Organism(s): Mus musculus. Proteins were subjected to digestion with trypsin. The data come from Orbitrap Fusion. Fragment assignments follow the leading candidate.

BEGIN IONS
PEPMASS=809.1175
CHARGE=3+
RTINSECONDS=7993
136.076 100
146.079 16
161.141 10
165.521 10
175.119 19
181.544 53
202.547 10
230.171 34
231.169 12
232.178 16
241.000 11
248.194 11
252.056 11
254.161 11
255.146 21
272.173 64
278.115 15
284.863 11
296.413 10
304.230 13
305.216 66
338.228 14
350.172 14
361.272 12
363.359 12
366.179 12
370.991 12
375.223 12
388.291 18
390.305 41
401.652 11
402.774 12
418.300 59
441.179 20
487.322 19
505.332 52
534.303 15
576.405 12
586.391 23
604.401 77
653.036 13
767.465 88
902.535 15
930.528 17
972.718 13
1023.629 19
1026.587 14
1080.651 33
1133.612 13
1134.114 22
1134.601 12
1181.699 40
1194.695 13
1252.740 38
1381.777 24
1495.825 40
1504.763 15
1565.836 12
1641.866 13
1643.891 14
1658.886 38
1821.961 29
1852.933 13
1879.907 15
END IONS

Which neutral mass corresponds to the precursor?
2424.331 Da, found by subtracting 1.00728 from the m/z and multiplying the difference by 3.

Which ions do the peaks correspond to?
136.076 -> Y immonium, 175.119 -> y(1)+, 254.161 -> y(2)-H2O+, 255.146 -> y(2)-NH3+, 272.173 -> y(2)+, 278.115 -> internal-YN, 305.216 -> whole tag, 350.172 -> internal-SVY, 390.305 -> a(1)+, 418.300 -> b(1)+, 441.179 -> internal-YYN, 487.322 -> b(2)-H2O+, 505.332 -> b(2)+, 534.303 -> y(4)+, 576.405 -> a(3)+, 586.391 -> b(3)-H2O+, 604.401 -> b(3)+, 767.465 -> b(4)+, 902.535 -> a(5)+, 930.528 -> b(5)+, 1023.629 -> y(6)+, 1080.651 -> y(7)+, 1181.699 -> y(8)+, 1252.740 -> y(9)+, 1381.777 -> y(10)+, 1495.825 -> y(11)+, 1641.866 -> y(12)-NH3+, 1658.886 -> y(12)+, 1821.961 -> y(13)+

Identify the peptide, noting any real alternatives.
(+304.21)-ISVYYNEATGGK(+304.21)YVPR - 0.99

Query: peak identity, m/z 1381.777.
mz=1381.777; ion=y(10)+; description=the last 10 residues (EATGGKYVPR), charge 1+